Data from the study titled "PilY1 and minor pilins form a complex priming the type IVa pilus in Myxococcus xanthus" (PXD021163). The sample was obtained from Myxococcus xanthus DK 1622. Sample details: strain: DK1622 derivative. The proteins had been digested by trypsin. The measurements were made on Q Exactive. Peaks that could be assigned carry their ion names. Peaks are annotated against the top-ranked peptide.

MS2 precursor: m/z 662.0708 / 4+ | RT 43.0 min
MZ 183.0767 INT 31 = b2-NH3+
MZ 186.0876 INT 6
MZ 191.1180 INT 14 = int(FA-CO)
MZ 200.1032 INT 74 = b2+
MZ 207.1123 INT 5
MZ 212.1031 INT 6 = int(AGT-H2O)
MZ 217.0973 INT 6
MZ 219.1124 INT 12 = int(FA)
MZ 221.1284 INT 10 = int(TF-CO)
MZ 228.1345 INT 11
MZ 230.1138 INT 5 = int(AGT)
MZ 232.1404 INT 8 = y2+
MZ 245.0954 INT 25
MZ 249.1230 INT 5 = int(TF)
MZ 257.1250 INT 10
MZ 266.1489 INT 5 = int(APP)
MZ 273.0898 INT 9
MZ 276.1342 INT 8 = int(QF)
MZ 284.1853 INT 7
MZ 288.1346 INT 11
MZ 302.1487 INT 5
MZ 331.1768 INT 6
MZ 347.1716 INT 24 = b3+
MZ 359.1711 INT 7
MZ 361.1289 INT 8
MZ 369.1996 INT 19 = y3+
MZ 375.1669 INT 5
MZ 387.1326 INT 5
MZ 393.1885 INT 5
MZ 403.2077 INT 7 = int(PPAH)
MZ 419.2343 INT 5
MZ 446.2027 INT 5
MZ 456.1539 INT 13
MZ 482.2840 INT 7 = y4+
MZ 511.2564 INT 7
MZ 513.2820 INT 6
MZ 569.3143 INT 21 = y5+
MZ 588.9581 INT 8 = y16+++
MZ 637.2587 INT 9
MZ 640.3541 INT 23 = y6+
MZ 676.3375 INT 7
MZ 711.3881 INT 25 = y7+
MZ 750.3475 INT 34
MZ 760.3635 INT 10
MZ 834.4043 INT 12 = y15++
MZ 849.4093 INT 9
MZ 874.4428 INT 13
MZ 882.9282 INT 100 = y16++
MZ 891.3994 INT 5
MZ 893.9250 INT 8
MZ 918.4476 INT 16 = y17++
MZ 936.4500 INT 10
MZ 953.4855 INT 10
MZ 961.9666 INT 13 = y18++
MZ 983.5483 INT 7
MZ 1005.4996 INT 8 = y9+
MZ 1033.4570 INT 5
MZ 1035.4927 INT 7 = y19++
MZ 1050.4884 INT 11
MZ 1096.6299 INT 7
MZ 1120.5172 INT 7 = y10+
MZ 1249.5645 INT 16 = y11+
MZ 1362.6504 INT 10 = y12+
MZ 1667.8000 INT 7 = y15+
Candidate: AQFAGTFSAPPAHIEDMYAASIHGR 99%
Molecular formula: C118H173N33O35S; Monoisotopic mass: 2644.2493 Da; Precursor mass error: +1.8 ppm; Intensity explained: 62%; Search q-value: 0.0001; Protein's organism: Myxococcus xanthus; Observed mass: 2644.254 Da; Order taken from the database: A1-Q2, A4-T6, P11-H13, M17-Y18, G24-R25